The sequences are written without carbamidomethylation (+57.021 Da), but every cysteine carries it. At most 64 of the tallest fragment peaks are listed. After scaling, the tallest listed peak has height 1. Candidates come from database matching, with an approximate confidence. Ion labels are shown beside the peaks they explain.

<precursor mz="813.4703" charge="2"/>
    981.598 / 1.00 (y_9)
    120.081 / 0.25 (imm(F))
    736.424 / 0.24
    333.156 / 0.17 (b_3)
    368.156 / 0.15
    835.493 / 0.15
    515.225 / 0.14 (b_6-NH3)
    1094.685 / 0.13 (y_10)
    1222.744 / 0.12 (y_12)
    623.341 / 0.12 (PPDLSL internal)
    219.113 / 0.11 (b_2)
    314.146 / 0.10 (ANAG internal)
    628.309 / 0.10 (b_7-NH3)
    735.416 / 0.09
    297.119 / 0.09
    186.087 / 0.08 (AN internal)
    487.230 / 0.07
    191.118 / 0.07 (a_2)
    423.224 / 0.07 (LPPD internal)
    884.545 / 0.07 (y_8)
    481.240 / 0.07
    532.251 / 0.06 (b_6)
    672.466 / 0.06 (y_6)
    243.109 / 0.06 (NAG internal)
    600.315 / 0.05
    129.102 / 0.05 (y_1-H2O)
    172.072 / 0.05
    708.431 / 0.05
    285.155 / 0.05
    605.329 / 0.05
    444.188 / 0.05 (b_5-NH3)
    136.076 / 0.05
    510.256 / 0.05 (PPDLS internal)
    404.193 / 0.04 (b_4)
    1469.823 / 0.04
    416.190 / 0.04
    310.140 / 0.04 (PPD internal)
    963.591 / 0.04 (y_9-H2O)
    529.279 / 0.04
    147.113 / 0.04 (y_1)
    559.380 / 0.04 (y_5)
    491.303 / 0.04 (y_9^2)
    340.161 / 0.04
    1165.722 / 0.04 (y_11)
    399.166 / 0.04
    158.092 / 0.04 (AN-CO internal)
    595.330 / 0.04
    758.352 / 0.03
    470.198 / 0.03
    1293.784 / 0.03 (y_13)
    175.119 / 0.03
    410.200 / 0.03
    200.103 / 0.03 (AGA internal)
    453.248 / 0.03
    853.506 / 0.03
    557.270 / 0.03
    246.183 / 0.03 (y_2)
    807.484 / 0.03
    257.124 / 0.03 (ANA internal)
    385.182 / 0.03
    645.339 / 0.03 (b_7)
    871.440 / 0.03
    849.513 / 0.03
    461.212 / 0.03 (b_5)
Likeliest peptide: FANAGALPPDLSLIVK
Confidence in the match: 99%
Modifications: none
Elemental formula: C76H124N18O21
Calculated monoisotopic mass: 1624.9188 Da
Intensity explained: 66%
Bonds covered: 11 of 15
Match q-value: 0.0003
Measured neutral mass: 1624.926 Da
Order not shown by the fragments: F1-A2, P9-D10, S12-I14

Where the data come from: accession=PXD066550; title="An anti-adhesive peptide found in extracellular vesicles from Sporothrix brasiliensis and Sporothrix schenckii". Sample origin: Sporothrix sp. Digested with trypsin. Which instrument and fragmentation? Orbitrap Exploris 480 and HCD.